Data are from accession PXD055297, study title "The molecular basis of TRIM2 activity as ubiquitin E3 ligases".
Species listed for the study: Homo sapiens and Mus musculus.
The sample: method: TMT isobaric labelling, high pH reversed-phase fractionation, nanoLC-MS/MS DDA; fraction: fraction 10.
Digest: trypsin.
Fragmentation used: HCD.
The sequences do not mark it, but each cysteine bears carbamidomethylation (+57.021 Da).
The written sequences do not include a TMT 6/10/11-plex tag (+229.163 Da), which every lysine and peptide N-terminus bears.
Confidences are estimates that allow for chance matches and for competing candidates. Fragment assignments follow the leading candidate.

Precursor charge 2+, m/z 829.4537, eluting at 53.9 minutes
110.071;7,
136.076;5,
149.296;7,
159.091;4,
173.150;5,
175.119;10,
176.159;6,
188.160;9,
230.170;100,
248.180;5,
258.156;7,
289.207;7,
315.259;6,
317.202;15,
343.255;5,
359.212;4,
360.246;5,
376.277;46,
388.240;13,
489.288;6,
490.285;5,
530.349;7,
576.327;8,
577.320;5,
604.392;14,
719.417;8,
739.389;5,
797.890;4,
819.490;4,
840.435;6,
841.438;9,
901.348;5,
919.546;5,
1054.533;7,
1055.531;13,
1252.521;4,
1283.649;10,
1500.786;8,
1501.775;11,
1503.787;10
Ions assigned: y1 = 376.277; y3 = 604.392; y4 = 719.417; y6 = 919.546; b1 = 317.202; b2 = 388.240; b3 = 489.288; b4 = 576.327; b5 = 739.389; b6 = 840.435; b8 = 1054.533; a1 = 289.207; a2 = 360.246; Y immonium = 136.076; whole tag = 230.170
Candidates:
#1 SATSYTVDLDK | secure, 99%
Modified residues: only the fixed ones
Chemical formula: C67[13C]8H122N14[15N]2O25
Mass error: -2.9 ppm
Intensity explained: 59%
Bond coverage: 9 of 10
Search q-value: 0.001
Species: Mus musculus
Order not fixed by the main ion series: L9-D10